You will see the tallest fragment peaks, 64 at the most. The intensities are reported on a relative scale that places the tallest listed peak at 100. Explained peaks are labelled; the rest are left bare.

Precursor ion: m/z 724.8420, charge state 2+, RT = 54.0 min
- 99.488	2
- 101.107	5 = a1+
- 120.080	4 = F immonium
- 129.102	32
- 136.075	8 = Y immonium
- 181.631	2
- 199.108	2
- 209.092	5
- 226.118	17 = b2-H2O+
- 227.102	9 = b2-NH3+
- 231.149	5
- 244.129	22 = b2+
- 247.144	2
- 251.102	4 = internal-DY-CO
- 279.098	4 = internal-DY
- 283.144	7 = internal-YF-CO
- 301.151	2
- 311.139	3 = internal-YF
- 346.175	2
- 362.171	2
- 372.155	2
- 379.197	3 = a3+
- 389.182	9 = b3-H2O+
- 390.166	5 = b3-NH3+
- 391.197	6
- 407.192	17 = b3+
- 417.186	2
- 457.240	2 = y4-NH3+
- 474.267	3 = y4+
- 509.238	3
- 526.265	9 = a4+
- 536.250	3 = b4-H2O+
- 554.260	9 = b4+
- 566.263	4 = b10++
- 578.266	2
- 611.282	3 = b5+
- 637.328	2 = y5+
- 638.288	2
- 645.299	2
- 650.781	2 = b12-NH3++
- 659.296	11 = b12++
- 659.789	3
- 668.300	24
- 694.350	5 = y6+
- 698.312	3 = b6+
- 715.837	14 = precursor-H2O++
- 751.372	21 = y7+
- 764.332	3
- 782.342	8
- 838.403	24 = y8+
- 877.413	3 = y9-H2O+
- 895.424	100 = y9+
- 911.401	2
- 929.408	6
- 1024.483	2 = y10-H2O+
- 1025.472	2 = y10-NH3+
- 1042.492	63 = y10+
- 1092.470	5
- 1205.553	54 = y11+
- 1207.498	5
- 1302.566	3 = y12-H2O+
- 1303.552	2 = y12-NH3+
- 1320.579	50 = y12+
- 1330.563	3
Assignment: KDYFGSGGYRGEI
How sure: near certain
PTMs: none | Formula: C65H93N17O21 | Theoretical neutral mass: 1447.6732 Da | Error: -2.6 ppm | Explained intensity: 79% | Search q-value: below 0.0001 | Residues whose order the peaks leave open: G11-E12

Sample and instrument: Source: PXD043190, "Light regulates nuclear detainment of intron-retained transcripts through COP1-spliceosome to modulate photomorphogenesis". Origin (species): Arabidopsis thaliana. Sample conditions: genotype: DCS2 overexpression (YFP tag); treatment: immunoprecipitation bait DCS2 (YFP tag). enzyme=trypsin. Instrument and fragmentation method: Orbitrap Fusion, HCD.